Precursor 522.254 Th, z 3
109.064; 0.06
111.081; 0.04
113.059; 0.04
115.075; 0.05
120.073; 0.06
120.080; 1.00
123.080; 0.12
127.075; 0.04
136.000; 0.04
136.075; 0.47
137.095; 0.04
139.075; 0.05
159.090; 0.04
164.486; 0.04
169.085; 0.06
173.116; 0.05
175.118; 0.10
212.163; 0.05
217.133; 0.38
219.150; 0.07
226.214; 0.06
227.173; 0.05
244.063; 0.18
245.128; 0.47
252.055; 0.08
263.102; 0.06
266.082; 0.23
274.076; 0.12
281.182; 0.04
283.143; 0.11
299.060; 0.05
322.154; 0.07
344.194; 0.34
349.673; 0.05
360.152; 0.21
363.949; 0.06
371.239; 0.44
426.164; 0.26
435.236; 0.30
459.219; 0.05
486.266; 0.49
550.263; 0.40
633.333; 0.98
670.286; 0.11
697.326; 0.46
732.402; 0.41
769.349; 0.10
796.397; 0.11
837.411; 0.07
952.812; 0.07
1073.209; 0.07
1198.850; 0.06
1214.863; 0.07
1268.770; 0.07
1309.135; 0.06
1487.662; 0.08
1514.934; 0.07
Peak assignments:
175.118: y1
322.154: y2
435.236: y3
550.263: y4
697.326: y5
796.397: y6
426.164: b3
670.286: b5
769.349: b6
371.239: y3-64
486.266: y4-64
633.333: y5-64
732.402: y6-64
283.143: a2
344.194: PFV internal
360.152: FDP internal
459.219: DPFV internal
120.080: Imm-F
136.075: Imm-Y
Proposed sequence: YFDPFVVFDIM[Oxidation]R
Estimated probability: 99%
Modified residues: oxidation on M11
Formula: C76H105N15O19S
Calculated monoisotopic mass: 1563.7432 Da
Explained intensity: 66%
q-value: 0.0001
From protein: CARD domain-containing protein (MEDL_3203, A0A8S3PVS4)
Location: 63-74
Precursor neutral mass: 1563.740 Da
Order not fixed by the main ion series: Y1-D3, P4-F5

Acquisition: Species of origin: Mytilus edulis. Recorded for this sample: material: digestive gland mitochondria; extract: phosphoprotein enrichment; treatment: hypoxia-reoxygenation (10 min anoxia, 15 min reoxygenation). Cleavage enzyme: trypsin. The data come from Q Exactive.